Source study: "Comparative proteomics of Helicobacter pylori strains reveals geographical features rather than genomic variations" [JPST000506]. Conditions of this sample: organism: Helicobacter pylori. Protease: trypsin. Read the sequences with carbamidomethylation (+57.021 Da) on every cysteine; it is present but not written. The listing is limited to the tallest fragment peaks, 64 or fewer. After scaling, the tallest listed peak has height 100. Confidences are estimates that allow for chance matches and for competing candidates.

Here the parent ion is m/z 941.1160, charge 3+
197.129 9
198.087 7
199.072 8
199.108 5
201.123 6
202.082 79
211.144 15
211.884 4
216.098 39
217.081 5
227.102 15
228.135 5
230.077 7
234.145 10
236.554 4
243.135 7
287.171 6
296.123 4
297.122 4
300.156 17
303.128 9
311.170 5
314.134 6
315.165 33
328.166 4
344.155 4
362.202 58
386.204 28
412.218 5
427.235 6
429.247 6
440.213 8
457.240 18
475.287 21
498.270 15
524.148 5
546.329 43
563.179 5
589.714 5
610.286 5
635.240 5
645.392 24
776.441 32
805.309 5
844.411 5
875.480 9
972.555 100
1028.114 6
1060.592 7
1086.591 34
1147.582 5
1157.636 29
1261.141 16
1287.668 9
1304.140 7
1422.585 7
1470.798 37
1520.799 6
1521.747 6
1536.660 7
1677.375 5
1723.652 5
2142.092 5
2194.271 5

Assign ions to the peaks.
972.555: y10, 202.082: b2, 362.202: y4, 546.329: y6, 216.098: internal-GSA, 1086.591: y11, 315.165: b3, 776.441: y8, 1157.636: y12, 386.204: b4, 645.392: y7, 475.287: y5, 457.240: b5, 234.145: y2, 197.129: internal-PV, 440.213: b5-NH3, 199.072: internal-SE-H2O, 198.087: internal-GSA-H2O, 243.135: internal-LE, 1422.585: b15, 429.247: y9-H2O(2+), 287.171: a3, 427.235: internal-PVMV, 311.170: internal-NPV, 217.081: internal-SE, 228.135: internal-NI

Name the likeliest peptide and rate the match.
SNIAASTGSACASEDLEANPVMVAIGASK, 0.99

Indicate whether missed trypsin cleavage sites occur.
Count: 0.

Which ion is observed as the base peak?
mz=972.555; ion=y10; description=the last 10 residues (PVMVAIGASK), charge 1+